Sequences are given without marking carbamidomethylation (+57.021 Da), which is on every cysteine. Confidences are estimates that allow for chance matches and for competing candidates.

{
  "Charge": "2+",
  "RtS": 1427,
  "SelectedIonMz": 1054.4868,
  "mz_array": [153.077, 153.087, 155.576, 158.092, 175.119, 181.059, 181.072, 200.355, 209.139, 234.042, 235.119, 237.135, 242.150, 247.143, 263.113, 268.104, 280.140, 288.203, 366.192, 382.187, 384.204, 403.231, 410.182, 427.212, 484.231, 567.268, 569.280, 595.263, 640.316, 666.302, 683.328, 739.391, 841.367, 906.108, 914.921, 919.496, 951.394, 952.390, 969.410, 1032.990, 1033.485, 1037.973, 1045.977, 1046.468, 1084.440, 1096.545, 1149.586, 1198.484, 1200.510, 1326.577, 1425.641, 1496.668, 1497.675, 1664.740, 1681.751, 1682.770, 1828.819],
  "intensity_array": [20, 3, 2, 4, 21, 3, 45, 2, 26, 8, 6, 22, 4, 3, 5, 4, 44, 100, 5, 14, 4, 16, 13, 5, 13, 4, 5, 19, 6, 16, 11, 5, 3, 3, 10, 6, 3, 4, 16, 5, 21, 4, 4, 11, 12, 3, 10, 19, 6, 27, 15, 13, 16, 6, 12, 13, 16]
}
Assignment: (carb)-HVFGQAVKNDQCYDDIR, 99%
PTMs: carbamylation on the N-terminus; Elemental formula: C89H134N28O30S; Calculated mass: 2106.9541 Da; Error: +2.3 ppm; Residues the ladder does not order: Q11-D14
Fragment matches:
| m/z | ion |
|---|---|
| 153.077 | a1 |
| 158.092 | y1-NH3 |
| 175.119 | y1 |
| 181.072 | b1 |
| 247.143 | VF internal |
| 280.140 | b2 |
| 288.203 | y2 |
| 403.231 | y3 |
| 427.212 | b3 |
| 484.231 | b4 |
| 595.263 | b5-NH3 |
| 666.302 | b6-NH3 |
| 683.328 | b6 |
| 914.921 | y15^2+ |
| 951.394 | y7-H2O |
| 952.390 | y7-NH3 |
| 969.410 | y7 |
| 1045.977 | precursor-NH3^2+ |
| 1084.440 | y8 |
| 1198.484 | y9 |
| 1326.577 | y10 |
| 1425.641 | y11 |
| 1496.668 | y12 |
| 1497.675 | y12 M+1 |
| 1664.740 | y14-NH3 |
| 1681.751 | y14 |
| 1828.819 | y15 |

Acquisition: The sample was obtained from Homo sapiens. Recorded for this sample: material: lung tissue; clinical group: adjacent non-tumor lung; method: label-free LC-MS/MS, Q Exactive, basic reversed-phase fractionation; fraction: bRPLC fraction 10. Peptides were produced with trypsin as the protease. The fragmentation method was HCD.